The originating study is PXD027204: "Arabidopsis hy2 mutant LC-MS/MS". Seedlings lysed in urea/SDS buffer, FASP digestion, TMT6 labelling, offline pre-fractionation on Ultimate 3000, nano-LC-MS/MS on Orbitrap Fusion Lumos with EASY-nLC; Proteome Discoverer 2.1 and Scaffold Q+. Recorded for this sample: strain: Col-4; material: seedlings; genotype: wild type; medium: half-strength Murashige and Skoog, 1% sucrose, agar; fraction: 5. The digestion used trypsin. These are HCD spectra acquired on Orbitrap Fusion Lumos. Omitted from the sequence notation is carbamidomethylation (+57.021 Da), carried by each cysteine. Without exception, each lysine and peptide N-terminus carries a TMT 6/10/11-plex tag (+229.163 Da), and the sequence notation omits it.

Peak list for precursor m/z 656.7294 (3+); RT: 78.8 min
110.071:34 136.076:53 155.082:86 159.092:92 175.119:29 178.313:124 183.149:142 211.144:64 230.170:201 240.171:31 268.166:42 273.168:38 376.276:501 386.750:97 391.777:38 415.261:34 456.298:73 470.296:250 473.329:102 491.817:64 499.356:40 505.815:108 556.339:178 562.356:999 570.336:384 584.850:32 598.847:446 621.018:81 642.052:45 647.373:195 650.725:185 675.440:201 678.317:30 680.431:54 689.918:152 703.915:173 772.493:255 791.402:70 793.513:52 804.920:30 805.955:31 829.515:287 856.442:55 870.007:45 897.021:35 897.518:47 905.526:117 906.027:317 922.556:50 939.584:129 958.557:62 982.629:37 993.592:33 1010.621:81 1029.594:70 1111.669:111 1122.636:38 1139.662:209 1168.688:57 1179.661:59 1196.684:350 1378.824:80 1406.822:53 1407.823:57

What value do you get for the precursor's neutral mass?
1967.166 Da [(m/z − 1.00728) × 3].

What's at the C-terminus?
Lysine (K)

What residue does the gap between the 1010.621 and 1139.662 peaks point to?
Delta = 129.041; match: glutamate (E) (residue mass 129.043).

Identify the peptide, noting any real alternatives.
1. IRPTLEAEGPIWK (secure)

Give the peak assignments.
[(155.08, "GP internal"), (159.09, "immonium W"), (183.15, "PI-CO internal"), (211.14, "PI internal"), (230.17, "tag ion"), (268.17, "GPI internal"), (273.17, "y2-NH3^2"), (376.28, "y1"), (386.75, "y4^2"), (415.26, "y5^2"), (470.30, "b6^2"), (499.36, "b2"), (505.82, "b7^2"), (562.36, "y2"), (570.34, "b8^2"), (598.85, "b9^2"), (647.37, "b10^2"), (650.73, "parent-H2O^3"), (675.44, "y3"), (680.43, "b4-NH3"), (703.92, "b11^2"), (772.49, "y4"), (793.51, "b5-NH3"), (829.52, "y5"), (922.56, "b6-NH3"), (939.58, "b6"), (958.56, "y6"), (982.63, "a7"), (993.59, "b7-NH3"), (1010.62, "b7"), (1029.59, "y7"), (1111.67, "a8"), (1122.64, "b8-NH3"), (1139.66, "b8"), (1168.69, "a9"), (1179.66, "b9-NH3"), (1196.68, "b9"), (1378.82, "a11"), (1406.82, "b11"), (1407.82, "b11 iso1")]